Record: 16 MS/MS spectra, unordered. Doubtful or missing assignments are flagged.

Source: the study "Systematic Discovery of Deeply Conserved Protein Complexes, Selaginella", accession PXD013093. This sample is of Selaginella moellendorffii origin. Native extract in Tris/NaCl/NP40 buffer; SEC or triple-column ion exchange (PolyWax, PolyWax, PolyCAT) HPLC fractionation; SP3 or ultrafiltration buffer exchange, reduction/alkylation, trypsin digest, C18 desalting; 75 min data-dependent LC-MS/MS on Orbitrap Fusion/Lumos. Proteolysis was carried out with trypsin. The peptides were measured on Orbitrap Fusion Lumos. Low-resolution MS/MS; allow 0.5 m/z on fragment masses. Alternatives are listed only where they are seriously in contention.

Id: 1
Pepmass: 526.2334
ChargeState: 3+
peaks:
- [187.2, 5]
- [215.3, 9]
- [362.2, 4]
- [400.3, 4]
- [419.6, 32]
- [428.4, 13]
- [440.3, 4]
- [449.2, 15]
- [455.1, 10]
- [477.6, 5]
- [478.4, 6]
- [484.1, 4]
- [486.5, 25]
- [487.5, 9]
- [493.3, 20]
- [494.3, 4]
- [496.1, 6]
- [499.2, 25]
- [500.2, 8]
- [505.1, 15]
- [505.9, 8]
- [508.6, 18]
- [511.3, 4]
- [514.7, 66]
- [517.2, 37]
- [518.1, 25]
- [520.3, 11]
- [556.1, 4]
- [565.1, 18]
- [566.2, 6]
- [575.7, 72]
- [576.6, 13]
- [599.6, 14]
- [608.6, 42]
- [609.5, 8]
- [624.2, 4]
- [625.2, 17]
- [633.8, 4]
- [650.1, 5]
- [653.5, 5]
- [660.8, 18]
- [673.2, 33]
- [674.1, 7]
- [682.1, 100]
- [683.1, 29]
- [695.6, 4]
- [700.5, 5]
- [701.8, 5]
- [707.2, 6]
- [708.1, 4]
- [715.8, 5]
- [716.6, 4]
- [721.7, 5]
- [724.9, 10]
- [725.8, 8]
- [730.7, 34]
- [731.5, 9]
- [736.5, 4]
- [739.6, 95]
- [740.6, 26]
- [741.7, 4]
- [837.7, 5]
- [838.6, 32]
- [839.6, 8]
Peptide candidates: {"VDM[Oxidation]SGSFHTEWHK": "85%"}
Chemical formula: C69H97N19O22S
Mass error: +0.5 ppm
Share of listed intensity explained: 31%
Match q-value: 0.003
Ions assigned: y4 (599.6), y5 (700.5), y6 (837.7), y6++ (419.6), y9++ (565.1), y10++ (608.6), y11++ (682.1), y12++ (739.6), b2 (215.3), b4 or y11-H2O+++ (449.2)

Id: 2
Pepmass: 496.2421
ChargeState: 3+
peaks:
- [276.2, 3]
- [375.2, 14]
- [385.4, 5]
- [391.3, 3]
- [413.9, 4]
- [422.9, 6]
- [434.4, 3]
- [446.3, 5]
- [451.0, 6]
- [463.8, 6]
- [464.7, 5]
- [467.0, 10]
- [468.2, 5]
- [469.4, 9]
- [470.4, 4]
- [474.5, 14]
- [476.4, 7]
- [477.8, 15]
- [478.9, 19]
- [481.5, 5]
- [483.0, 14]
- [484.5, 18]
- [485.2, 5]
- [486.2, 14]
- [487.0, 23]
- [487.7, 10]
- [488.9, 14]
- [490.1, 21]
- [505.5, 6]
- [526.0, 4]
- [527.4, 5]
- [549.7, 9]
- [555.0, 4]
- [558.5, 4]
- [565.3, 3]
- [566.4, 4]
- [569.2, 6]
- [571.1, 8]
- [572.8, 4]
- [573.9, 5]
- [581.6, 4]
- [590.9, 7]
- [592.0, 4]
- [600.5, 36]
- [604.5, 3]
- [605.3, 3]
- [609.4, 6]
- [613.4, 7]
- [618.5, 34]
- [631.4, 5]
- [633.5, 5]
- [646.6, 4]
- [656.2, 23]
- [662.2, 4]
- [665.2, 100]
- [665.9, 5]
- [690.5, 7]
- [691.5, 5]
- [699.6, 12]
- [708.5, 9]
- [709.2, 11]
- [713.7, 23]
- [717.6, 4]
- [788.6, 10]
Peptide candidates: {"ASETTHGLGQAASEK": "90%"}
Chemical formula: C60H99N19O25
Mass error: -1.0 ppm
Share of listed intensity explained: 29%
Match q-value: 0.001
Ions assigned: y2 (276.2), y11++ (549.7), y12++ (600.5), y13++ (665.2), y14++ (708.5), b5 (490.1), y14-H2O++ (699.6)

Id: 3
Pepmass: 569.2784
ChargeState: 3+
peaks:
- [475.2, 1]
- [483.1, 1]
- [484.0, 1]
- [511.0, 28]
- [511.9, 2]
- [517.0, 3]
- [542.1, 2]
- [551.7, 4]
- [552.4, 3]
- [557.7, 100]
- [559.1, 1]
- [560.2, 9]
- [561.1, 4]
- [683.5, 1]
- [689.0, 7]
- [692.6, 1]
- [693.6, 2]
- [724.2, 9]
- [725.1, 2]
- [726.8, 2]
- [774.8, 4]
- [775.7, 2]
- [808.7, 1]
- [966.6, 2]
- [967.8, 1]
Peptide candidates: no reliable match

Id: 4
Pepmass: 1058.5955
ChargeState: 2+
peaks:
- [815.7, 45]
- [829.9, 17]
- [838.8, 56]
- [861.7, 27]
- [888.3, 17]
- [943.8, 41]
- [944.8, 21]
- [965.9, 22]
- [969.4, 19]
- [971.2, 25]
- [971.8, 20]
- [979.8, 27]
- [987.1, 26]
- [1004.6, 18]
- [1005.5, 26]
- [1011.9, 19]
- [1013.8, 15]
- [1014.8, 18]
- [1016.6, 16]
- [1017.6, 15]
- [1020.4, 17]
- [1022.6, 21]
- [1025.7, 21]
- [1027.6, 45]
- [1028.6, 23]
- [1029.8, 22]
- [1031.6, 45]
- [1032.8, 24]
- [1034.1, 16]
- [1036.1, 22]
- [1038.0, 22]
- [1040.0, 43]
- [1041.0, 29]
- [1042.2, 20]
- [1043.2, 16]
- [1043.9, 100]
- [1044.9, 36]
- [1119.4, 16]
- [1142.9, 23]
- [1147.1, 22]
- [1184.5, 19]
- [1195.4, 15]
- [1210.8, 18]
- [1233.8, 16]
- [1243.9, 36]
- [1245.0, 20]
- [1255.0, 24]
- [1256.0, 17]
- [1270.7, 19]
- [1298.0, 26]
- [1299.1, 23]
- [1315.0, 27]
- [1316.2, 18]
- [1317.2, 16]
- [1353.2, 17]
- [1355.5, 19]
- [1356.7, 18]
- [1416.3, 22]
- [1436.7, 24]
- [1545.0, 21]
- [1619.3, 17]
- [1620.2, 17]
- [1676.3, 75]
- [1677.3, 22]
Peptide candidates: {"LVEVPYTATVGDTLNVLLAK": "30%"}
Ions assigned: y10 (1043.9), y11 (1142.9), y12 (1243.9), y13 (1315.0), y14 (1416.3), y16 (1676.3), y16++ (838.8), y17++ (888.3), y13-NH3 (1298.0), y10 isotope (1044.9), y12 isotope (1245.0), y13-NH3 isotope (1299.1), y13 isotope (1316.2), y16 isotope (1677.3)

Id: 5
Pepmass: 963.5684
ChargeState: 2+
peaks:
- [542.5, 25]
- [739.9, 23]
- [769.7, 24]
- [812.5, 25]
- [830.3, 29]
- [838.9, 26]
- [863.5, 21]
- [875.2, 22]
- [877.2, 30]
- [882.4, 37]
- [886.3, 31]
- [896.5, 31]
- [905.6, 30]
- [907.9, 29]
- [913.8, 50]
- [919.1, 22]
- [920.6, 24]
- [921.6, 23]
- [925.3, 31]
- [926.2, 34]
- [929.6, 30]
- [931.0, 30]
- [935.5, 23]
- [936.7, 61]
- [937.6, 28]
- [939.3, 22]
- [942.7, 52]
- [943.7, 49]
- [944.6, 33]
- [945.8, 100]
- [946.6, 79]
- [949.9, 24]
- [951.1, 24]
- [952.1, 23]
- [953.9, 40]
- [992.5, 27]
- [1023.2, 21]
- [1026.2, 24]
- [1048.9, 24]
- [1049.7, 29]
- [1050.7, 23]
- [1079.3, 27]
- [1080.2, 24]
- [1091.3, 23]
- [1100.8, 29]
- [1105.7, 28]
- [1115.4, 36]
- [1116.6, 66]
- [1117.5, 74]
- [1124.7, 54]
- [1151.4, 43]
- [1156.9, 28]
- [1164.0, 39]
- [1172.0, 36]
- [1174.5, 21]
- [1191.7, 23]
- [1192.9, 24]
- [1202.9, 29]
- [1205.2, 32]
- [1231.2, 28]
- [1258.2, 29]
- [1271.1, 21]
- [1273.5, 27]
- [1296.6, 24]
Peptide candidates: no confident match

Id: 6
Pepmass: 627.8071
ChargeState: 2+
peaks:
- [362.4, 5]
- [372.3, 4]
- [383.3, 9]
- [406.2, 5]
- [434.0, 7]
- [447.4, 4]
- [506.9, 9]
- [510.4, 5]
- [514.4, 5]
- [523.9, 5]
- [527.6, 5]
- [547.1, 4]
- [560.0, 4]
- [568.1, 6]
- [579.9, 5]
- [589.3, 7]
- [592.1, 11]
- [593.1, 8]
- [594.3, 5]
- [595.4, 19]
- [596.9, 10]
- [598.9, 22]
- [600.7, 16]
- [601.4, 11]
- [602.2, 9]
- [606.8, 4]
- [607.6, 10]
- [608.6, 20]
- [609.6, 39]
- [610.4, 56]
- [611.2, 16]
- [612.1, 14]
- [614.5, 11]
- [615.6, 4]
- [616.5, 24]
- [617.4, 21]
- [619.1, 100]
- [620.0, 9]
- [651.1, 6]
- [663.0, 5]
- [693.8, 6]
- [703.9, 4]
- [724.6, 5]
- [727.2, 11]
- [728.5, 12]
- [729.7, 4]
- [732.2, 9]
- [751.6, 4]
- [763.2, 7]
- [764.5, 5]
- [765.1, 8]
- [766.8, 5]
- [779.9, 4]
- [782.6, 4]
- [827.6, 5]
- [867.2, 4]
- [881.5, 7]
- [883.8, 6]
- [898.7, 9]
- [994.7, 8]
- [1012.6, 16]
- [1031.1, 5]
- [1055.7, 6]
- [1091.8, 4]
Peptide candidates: {"EINAVNSEHNK": "65%"}
Ions assigned: y5 (614.5), y7 (827.6), y8 (898.7), y9 (1012.6), y9++ (506.9), y8-NH3 (881.5), y6 or b7 (728.5), precursor-H2O++ (619.1), y5 isotope (615.6)

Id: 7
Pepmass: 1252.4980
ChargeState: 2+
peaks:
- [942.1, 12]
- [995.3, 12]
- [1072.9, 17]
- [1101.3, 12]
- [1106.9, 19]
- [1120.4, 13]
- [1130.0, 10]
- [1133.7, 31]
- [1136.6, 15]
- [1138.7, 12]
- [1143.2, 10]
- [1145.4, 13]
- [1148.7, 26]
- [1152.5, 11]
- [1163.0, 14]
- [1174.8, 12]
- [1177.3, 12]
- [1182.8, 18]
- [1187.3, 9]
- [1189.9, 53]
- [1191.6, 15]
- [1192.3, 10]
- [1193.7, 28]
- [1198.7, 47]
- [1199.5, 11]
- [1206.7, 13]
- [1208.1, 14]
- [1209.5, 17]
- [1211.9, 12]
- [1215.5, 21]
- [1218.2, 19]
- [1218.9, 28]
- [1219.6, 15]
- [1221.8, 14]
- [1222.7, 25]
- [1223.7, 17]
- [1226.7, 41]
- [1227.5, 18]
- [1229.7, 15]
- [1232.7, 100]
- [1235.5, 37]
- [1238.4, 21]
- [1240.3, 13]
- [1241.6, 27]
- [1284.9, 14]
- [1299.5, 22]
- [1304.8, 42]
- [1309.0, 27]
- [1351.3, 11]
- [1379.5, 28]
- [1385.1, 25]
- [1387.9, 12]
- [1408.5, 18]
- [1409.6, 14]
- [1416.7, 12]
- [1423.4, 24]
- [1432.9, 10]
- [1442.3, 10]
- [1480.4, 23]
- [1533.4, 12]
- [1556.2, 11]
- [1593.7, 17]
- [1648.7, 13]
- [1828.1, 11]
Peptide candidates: unidentified

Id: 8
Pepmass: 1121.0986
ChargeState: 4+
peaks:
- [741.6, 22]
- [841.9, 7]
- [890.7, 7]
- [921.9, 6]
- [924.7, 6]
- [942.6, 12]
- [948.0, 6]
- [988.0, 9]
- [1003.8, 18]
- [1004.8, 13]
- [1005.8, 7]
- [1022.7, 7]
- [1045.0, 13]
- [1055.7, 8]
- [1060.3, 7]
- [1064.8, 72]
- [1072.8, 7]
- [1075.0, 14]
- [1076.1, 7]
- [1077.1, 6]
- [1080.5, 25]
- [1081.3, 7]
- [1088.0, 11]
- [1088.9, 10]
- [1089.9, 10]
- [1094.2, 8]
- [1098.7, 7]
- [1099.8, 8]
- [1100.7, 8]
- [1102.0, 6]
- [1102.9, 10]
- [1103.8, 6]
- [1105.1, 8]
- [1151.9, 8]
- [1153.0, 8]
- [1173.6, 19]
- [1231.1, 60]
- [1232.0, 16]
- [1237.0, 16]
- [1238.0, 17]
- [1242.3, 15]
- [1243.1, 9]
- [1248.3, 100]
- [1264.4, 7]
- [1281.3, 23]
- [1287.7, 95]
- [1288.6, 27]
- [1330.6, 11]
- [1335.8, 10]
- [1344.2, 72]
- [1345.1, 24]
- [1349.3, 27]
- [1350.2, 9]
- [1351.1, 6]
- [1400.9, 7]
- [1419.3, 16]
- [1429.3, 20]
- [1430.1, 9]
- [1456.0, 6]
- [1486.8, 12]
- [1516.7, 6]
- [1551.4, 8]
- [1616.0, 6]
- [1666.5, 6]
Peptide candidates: {"INPLGM[Oxidation]VPALETEEDGLLIDSVAIVEYLEEKYPEKPLLPK": "90%"}
Chemical formula: C205H330N44O65S
Mass error: +1.4 ppm
Share of listed intensity explained: 29%
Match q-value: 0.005
Ions assigned: y16++ (988.0), y20++ (1173.6), y21++ (1231.1), y22++ (1287.7), y23++ (1344.2), y25++ (1429.3), b7 (741.6), b10 (1022.7), b20-H2O++ (1060.3)

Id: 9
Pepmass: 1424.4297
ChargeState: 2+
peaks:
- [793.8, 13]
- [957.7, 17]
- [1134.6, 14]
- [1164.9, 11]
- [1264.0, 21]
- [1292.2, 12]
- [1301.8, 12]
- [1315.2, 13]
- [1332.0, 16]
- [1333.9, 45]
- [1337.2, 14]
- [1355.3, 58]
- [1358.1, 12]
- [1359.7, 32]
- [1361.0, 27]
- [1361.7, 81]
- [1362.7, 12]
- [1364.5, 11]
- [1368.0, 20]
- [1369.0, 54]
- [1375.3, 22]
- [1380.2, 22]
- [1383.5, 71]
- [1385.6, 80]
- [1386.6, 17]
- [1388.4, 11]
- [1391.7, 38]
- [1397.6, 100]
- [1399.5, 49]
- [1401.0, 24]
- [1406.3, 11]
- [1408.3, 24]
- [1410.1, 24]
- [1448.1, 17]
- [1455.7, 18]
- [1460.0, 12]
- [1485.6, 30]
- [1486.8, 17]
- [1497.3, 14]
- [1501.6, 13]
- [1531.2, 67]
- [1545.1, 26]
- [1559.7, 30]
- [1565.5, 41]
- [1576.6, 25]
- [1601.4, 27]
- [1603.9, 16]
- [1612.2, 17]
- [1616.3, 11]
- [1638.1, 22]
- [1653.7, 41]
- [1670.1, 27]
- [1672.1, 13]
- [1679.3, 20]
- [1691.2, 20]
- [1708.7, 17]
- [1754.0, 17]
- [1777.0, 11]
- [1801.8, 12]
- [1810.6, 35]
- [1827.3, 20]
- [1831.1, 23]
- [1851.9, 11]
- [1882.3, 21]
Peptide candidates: no confident match

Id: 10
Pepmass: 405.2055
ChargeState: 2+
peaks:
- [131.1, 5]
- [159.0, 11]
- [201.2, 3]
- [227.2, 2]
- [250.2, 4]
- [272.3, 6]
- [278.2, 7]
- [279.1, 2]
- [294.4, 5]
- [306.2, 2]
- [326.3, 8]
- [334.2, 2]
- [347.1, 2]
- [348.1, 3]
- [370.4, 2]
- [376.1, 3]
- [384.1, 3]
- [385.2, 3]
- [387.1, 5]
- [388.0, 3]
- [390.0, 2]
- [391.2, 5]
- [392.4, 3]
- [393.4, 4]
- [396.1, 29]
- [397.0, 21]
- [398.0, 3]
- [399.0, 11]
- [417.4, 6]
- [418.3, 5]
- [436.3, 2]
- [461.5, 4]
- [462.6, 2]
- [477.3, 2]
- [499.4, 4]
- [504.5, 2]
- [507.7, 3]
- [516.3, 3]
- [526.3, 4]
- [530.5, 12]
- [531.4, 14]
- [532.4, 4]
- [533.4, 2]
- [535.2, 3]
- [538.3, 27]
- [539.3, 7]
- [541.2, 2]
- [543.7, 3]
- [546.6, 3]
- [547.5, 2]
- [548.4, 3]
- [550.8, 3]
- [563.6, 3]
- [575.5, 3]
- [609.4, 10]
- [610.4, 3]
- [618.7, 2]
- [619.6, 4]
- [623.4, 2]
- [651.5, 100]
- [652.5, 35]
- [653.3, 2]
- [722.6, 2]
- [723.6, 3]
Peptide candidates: {"SAIDEFK": "60%"}
Ions assigned: y4 (538.3), y5 (651.5), y5++ (326.3), b2 (159.0), b3 (272.3), b5 (516.3), a2 (131.1), precursor-H2O++ (396.1), y4 isotope (539.3), y5 isotope (652.5)

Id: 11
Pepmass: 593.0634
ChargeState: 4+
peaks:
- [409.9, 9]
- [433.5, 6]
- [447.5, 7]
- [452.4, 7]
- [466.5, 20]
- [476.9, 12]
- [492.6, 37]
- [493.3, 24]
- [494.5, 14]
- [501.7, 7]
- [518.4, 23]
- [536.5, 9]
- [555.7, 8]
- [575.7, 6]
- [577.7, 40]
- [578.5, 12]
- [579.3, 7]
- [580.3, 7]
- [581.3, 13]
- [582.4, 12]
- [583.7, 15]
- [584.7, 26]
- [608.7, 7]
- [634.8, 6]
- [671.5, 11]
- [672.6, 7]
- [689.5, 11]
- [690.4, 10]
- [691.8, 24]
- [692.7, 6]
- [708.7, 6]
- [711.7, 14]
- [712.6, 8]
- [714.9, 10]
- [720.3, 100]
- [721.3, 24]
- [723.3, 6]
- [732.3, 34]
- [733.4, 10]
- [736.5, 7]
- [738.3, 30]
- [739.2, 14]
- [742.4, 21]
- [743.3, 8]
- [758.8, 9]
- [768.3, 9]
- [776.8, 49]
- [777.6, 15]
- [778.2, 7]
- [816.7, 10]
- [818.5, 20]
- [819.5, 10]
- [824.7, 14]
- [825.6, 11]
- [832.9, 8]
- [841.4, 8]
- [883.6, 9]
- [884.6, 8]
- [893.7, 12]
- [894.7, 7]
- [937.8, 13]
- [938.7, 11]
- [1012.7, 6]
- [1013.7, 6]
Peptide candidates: {"MHEAGYELGNLDATLILQRPK": "35%"}
Ions assigned: y10++ (577.7), y12++ (691.8), y13++ (720.3), y14++ (776.8), b7 (818.5), b7++ (409.9), y6-H2O (736.5), b7 isotope (819.5)

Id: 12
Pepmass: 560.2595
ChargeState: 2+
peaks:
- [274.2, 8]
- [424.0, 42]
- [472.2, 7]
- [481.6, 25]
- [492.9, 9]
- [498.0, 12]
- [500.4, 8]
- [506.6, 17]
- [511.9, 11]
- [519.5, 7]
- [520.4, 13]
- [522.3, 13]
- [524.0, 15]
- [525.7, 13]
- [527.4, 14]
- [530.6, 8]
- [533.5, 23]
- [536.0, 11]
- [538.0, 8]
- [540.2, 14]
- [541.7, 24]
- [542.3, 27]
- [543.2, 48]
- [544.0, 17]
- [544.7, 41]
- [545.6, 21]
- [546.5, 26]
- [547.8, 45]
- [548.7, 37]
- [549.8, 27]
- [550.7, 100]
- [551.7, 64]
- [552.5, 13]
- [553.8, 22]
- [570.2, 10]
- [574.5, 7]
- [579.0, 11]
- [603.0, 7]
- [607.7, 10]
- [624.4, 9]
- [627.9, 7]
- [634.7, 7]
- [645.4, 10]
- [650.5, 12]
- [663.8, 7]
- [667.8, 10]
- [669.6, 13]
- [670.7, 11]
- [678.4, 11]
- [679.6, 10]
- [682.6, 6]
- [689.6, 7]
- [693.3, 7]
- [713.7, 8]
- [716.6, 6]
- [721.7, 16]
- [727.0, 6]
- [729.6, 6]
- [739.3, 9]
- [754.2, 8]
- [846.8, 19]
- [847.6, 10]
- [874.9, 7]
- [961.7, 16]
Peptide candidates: unassigned

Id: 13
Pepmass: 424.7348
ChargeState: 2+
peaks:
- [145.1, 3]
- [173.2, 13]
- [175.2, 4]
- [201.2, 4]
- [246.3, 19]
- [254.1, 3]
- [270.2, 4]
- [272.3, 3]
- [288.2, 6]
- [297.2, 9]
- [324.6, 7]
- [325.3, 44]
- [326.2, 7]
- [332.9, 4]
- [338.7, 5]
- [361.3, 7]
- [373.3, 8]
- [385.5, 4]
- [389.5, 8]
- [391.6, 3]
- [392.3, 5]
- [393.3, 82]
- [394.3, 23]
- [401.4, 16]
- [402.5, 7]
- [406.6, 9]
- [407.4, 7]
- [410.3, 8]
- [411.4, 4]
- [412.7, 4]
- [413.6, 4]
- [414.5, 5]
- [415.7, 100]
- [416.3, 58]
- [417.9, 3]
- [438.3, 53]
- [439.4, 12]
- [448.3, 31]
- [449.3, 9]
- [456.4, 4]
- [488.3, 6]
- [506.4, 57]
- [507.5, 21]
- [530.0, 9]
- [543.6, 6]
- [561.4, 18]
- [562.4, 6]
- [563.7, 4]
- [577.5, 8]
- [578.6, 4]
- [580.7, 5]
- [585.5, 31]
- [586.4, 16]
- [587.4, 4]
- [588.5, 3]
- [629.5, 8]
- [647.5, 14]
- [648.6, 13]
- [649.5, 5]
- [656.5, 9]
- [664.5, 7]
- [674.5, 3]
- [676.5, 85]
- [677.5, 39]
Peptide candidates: {"EAAALFAR": "85%"}
Chemical formula: C38H61N11O11
Mass error: -0.2 ppm
Share of listed intensity explained: 45%
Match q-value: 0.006
Ions assigned: y1 (175.2), y2 (246.3), y3 (393.3), y4 (506.4), y5 (577.5), b2 (201.2), b3 (272.3), b5 (456.4), b7 (674.5), b5-H2O (438.3), b6-H2O (585.5), b7-H2O (656.5), a2 (173.2), precursor-H2O++ (415.7), y3 isotope (394.3), b5-H2O isotope (439.4), y4 isotope (507.5)

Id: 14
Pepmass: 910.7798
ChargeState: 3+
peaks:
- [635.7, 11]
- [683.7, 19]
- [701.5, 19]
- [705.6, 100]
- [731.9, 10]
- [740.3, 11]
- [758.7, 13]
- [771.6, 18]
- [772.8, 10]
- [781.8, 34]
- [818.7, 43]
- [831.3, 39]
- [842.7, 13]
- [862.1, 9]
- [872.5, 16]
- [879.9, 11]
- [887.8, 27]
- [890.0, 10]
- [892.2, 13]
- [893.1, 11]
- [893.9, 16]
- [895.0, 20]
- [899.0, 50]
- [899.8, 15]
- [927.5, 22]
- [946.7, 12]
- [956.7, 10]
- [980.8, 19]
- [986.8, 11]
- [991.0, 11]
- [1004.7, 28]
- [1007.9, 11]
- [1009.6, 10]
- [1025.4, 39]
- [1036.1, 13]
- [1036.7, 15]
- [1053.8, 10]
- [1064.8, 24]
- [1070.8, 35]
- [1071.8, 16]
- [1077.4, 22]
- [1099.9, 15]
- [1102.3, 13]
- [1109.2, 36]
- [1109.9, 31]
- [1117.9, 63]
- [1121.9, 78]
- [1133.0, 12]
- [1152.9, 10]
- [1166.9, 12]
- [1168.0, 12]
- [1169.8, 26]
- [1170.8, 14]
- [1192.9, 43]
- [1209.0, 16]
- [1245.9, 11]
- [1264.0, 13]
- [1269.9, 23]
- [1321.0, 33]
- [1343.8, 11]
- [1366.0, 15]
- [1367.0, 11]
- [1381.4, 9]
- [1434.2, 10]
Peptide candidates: not identified

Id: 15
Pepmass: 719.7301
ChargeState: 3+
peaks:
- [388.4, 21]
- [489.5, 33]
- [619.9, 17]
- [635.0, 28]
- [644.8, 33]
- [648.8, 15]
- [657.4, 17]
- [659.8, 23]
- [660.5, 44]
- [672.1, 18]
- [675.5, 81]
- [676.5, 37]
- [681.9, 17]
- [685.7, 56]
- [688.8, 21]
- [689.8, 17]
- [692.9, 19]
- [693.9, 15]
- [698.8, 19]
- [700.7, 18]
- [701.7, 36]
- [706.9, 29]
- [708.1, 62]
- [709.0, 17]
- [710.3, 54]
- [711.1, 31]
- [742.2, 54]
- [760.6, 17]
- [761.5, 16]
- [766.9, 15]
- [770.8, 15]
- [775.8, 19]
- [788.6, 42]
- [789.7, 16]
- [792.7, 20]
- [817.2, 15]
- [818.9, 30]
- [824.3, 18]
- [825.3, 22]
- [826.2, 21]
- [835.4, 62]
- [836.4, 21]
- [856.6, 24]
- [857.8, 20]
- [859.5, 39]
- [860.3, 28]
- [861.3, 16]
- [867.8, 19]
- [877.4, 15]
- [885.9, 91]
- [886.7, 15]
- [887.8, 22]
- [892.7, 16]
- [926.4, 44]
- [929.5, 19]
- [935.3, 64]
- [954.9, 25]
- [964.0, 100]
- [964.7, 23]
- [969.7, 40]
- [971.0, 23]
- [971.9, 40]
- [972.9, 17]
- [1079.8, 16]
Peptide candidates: {"KAPPSTFLEADLVLWTVGGR": "90%"}
Chemical formula: C100H157N25O28
Mass error: +2.5 ppm
Share of listed intensity explained: 39%
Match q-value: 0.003
Ions assigned: y4 (388.4), y5 (489.5), y6 (675.5), y7 (788.6), y8 (887.8), b9 (971.9), b13++ (685.7), b14++ (742.2), b15++ (835.4), b16++ (885.9), b17++ (935.3), b18++ (964.0), y6 isotope (676.5), y7 isotope (789.7), b9 isotope (972.9)

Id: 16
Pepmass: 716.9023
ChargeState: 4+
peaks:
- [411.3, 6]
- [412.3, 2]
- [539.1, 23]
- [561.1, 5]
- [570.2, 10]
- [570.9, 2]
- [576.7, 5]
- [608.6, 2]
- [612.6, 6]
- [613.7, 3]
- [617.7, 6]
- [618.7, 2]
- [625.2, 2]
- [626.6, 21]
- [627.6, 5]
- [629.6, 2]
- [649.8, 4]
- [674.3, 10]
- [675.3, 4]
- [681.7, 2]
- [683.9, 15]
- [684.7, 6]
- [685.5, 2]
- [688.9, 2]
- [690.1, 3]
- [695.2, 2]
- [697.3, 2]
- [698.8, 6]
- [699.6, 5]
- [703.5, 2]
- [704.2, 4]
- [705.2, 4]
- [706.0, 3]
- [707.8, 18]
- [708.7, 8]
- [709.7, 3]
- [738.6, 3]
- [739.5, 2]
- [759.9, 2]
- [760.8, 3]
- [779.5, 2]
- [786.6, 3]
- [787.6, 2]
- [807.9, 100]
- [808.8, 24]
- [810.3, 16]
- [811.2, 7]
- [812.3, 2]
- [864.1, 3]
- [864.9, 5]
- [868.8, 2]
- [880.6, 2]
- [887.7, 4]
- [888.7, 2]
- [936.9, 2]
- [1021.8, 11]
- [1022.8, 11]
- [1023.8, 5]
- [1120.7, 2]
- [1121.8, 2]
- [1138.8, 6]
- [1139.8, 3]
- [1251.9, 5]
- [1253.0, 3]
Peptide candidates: {"ISHSSLLPDGMLPVAPSAVKPSGLVHVR": "95%"}
Chemical formula: C128H214N36O36S
Mass error: +2.0 ppm
Share of listed intensity explained: 45%
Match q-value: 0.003
Ions assigned: y3 (411.3), y13++ (674.3), y16++ (807.9), y16+++ (539.1), b7 (738.6), b11 (1138.8), b11++ (570.2), b12 (1251.9), b12++ (626.6), b18++ (887.7), y3 isotope (412.3), b7 isotope (739.5), b11 isotope (1139.8), b12 isotope (1253.0)